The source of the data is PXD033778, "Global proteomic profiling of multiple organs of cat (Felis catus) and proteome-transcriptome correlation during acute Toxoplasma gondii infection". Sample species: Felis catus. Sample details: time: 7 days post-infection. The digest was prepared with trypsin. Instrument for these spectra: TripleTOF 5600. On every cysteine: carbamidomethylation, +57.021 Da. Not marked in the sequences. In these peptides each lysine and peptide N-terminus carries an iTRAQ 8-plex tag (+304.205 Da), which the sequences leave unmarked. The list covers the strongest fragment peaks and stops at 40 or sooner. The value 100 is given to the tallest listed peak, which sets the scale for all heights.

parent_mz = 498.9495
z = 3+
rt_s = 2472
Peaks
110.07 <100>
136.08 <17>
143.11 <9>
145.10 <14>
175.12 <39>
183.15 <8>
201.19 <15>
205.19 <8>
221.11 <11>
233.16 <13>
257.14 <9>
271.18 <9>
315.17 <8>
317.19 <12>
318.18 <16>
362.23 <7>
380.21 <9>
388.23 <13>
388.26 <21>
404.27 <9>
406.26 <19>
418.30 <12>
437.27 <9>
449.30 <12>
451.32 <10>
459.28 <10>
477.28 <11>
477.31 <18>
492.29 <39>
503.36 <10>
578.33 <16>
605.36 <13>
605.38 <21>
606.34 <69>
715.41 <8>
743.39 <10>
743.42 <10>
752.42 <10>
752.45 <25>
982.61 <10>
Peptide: TAEHFLGFLR
Est. probability: 0.99
Not ruled out: none in contention
Theoretical neutral mass: 1493.8298 Da | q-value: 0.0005 | Organism: Felis catus
Labelled peaks: 110.07 is imm. H, 175.12 is y1, 271.18 is y2-NH3, 406.26 is b1, 449.30 is a2, 492.29 is y4, 605.38 is y5, 606.34 is b3, 715.41 is a4, 743.39 is b4, 752.45 is y6